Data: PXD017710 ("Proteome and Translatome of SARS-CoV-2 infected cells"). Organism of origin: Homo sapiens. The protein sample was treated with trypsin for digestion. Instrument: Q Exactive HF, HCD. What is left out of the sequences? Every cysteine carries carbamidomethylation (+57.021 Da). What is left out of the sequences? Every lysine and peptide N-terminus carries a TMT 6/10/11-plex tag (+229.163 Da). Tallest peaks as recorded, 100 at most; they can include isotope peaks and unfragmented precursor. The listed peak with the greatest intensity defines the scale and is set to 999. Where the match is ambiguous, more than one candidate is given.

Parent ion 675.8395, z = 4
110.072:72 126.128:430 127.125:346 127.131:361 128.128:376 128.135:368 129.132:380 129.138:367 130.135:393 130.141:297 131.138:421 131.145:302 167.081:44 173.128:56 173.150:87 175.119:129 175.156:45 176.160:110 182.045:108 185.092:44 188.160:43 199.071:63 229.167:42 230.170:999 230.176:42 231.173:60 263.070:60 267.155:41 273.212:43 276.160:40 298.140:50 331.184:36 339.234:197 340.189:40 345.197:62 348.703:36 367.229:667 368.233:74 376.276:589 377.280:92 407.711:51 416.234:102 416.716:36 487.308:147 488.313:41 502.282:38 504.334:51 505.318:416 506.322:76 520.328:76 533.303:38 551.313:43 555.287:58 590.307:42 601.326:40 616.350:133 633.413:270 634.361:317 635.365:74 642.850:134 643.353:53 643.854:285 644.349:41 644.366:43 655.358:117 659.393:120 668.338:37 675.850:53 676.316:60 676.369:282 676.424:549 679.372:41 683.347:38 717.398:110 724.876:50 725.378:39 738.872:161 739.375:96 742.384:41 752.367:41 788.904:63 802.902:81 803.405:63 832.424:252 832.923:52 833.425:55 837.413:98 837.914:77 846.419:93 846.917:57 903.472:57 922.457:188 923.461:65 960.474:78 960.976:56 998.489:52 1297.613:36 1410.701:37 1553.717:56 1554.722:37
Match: HPSQQDTRPAEQSLDM[Oxidation]EEK (confidence 99%)
Monoisotopic mass: 2699.3227 Da
Matched intensity: 72%
Taxon: Homo sapiens
Neutral mass: 2699.329 Da
Residues the ladder does not order: P2-S3, Q5-D6, T7-R8, P9-E11, L14-D15
Fragment annotation:
mz,ion
376.276,y1
505.318,y2
634.361,y3
367.229,b1
551.313,b3
276.160,b3++
679.372,b4
340.189,b4++
922.457,b6
590.307,b8++
738.872,b11++
802.902,b12++
846.419,b13++
960.474,b15++
487.308,y2-H2O
616.350,y3-H2O
717.398,y4-CH4SO
832.424,y5-CH4SO
752.367,y11-H2O++
533.303,b3-H2O
267.155,b3-H2O++
331.184,b4-H2O++
837.413,b13-H2O++
339.234,a1
167.081,internal PS-H2O
185.092,internal PS
263.070,internal DM[Oxidation]
298.140,internal PAE
110.072,immonium H
230.170,tag ion
126.128,reporter
127.125,reporter
127.131,reporter
128.128,reporter
128.135,reporter
129.132,reporter
129.138,reporter
130.135,reporter
130.141,reporter
131.138,reporter
131.145,reporter
231.173,tag ion iso1
368.233,b1 iso1
377.280,y1 iso1
488.313,y2-H2O iso1
506.322,y2 iso1
635.365,y3 iso1
739.375,b11++ iso1
803.405,b12++ iso1
833.425,y5-CH4SO iso1
837.914,b13-H2O++ iso1
846.917,b13++ iso1
923.461,b6 iso1
960.976,b15++ iso1